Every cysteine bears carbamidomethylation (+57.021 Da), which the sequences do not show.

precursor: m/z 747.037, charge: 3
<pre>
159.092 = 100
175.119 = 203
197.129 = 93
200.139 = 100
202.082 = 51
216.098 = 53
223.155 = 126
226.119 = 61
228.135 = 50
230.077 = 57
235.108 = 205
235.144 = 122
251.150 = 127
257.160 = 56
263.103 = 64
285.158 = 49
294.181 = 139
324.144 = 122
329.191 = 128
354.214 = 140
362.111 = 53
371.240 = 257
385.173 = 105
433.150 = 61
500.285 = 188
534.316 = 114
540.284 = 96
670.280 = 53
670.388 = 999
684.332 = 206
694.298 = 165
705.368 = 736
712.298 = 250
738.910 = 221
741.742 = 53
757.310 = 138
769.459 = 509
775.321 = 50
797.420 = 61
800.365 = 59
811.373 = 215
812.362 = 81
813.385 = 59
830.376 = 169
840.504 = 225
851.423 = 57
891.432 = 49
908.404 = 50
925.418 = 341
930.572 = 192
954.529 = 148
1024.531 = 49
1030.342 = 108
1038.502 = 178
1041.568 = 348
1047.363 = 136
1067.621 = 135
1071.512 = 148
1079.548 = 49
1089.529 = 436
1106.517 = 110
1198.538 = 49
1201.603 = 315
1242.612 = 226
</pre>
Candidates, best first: {"WHDSSVVNICSNAVGIEPVR": 0.99}
PTMs: only the fixed ones
Chemical formula: C96H151N29O31S
Calculated monoisotopic mass: 2238.0852 Da
Cleavages seen: 13 of 19
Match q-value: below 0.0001
Measured neutral mass: 2238.089 Da
Order taken from the database: W1-H2, D3-V6, G15-I16, P18-V19
Assigned peaks:
<pre>
159.092 = 100 = imm(W)
175.119 = 203 = y(1)
197.129 = 93 = internal PV
200.139 = 100 = internal NI-CO
202.082 = 51 = internal SN
216.098 = 53 = none
223.155 = 126 = none
226.119 = 61 = none
228.135 = 50 = internal NI
230.077 = 57 = none
235.108 = 205 = none
235.144 = 122 = none
251.150 = 127 = none
257.160 = 56 = y(2)-NH3
263.103 = 64 = none
285.158 = 49 = internal NAV
294.181 = 139 = none
324.144 = 122 = b(2)
329.191 = 128 = none
354.214 = 140 = y(3)-NH3
362.111 = 53 = internal CSN
371.240 = 257 = y(3)
385.173 = 105 = none
433.150 = 61 = internal CSNA
500.285 = 188 = y(4)
534.316 = 114 = none
540.284 = 96 = none
670.280 = 53 = none
670.388 = 999 = y(6)
684.332 = 206 = none
694.298 = 165 = b(6)-H2O
705.368 = 736 = none
712.298 = 250 = b(6)
738.910 = 221 = none
741.742 = 53 = none
757.310 = 138 = none
769.459 = 509 = y(7)
775.321 = 50 = none
797.420 = 61 = none
800.365 = 59 = none
811.373 = 215 = b(7)
812.362 = 81 = none
813.385 = 59 = none
830.376 = 169 = none
840.504 = 225 = y(8)
851.423 = 57 = none
891.432 = 49 = none
908.404 = 50 = none
925.418 = 341 = b(8)
930.572 = 192 = none
954.529 = 148 = y(9)
1024.531 = 49 = y(10)-NH3
1030.342 = 108 = none
1038.502 = 178 = b(9)
1041.568 = 348 = y(10)
1047.363 = 136 = none
1067.621 = 135 = none
1071.512 = 148 = none
1079.548 = 49 = none
1089.529 = 436 = none
1106.517 = 110 = none
1198.538 = 49 = b(10)
1201.603 = 315 = y(11)
1242.612 = 226 = none
</pre>

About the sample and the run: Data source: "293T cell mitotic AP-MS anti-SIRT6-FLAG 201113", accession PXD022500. Sample from Homo sapiens. Experimental condition: strain: HEK293T; material: cells; treatment: paclitaxel (mitotic arrest); time: mitosis; medium: DMEM with 10% fetal bovine serum; extract: anti-FLAG immunoprecipitation, in-gel digest. Proteolytic enzyme: trypsin. The measurements used Q Exactive HF as the mass spectrometer and HCD for fragmentation.